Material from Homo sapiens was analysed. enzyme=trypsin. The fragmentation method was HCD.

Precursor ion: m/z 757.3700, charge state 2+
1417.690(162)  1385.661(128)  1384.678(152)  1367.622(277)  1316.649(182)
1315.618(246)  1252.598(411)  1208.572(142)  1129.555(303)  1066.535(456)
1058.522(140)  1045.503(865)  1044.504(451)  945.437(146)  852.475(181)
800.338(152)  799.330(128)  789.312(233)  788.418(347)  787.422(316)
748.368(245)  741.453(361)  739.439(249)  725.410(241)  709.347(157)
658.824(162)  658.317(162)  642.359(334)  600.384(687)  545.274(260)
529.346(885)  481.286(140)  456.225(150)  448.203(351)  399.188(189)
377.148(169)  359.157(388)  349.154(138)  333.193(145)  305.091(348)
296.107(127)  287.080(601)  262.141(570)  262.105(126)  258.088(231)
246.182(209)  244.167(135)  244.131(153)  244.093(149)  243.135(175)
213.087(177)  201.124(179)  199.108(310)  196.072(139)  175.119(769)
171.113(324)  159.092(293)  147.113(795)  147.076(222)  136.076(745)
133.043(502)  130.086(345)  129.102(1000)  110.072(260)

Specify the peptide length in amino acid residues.
Length: 13 residues.

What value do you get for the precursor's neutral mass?
That works out to 1512.725 Da: (m/z − 1.00728) × 2.

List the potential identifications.
  PTWALRPEDGEDK [near certain]

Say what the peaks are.
y1-H2O 129.102
y1-NH3 130.086
y1 147.113
immonium W 159.092
a2 171.113
b2 199.108
y2-H2O 244.131
y2 262.141
y4 448.203
b4 456.225
y11++ 658.317
y11++ 13C 658.824
b6 725.410
p-H2O++ 748.368
y8 945.437
y9 1058.522
b9 1066.535
y10 1129.555
b11 1252.598
y11 1315.618
b12 1367.622

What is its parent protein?
Mitotic interactor and substrate of PLK1 (MISP, Q8IVT2), residues 107 to 119.

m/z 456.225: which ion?
You are looking at b4 at m/z 456.225, which corresponds to the first 4 residues (PTWA), charge 1+.